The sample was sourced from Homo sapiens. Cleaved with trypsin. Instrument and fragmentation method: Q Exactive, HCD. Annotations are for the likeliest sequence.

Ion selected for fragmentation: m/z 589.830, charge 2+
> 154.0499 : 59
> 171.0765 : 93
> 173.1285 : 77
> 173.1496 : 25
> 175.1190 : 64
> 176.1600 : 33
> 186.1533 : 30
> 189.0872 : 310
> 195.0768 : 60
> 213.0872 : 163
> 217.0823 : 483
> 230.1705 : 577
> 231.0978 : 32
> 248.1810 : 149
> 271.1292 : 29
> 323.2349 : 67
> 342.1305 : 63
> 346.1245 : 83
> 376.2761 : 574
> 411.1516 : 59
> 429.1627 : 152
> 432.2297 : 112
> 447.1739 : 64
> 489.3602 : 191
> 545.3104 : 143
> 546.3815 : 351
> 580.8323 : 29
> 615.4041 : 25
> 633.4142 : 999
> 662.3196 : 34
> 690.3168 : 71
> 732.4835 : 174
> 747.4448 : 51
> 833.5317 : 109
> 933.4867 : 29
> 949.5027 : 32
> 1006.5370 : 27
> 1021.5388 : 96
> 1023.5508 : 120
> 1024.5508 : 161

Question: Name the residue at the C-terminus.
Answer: Lysine (K)

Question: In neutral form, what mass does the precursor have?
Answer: It comes to 1177.645 Da, via (m/z − 1.00728) × 2.

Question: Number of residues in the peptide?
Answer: It has 9 residues.

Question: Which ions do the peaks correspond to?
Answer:
- 376.2761: y1 +K(tmt)
- 489.3602: y2 +L
- 546.3815: y3 +G
- 633.4142: y4 +S
- 732.4835: y5 +V
- 833.5317: y6 +T
- 217.0823: b2 +SE
- 346.1245: b3 +E
- 447.1739: b4 +T
- 615.4041: y4-18
- 429.1627: b4-18
- 189.0872: a2
- 213.0872: ET-18 internal
- 231.0978: ET internal
- 230.1705: whole tag

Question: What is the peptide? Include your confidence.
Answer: SEETVSGLK(tmt) (strong)

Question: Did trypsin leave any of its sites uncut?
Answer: Count: 0.

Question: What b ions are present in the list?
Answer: b2, b3 and b4.

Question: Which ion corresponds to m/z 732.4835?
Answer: At m/z 732.4835: y5, corresponding to the last 5 residues (VSGLK), charge 1+.